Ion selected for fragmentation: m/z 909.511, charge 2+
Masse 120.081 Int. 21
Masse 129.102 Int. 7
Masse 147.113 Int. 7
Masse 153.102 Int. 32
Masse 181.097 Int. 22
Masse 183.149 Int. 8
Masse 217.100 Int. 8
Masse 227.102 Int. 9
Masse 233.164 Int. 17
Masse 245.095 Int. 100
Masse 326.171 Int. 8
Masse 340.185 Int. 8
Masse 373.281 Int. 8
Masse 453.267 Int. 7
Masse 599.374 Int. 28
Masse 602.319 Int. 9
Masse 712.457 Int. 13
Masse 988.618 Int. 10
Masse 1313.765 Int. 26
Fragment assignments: 147.11: y1 +K; 373.28: y3 +LL; 599.37: y5 +PE; 712.46: y6 +L; 988.62: y8 +YI; 1313.77: y11 +PLD; 129.10: y1-H2O; 233.16: a2; 326.17: internal PLD; 340.19: internal LPE; 453.27: internal ILPE; 602.32: internal PLDYI; 120.08: Imm-F
Match: FIPM(+15.99)PLDYILPELLK - 0.90
Modifications: oxidation on M4 | Intensity explained: 49% | Bond coverage: 6 of 14 | From protein: Branched-chain alpha-ketoacid dehydrogenase kinase (Bckdk, O55028) | Species: Mus musculus | Peptide ends: one end was not made by the enzyme | Order taken from the database: F1-M4, P5-D7, Y8-I9, P11-E12

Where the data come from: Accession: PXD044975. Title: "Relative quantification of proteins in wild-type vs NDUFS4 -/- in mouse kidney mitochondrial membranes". organism=Mus musculus. Sample details: material: kidney mitochondrial membranes; genotype: wild type; health: healthy; time: age 4-5 weeks. Protease for the digest: trypsin. Precursors were fragmented using HCD; instrument: Q Exactive HF.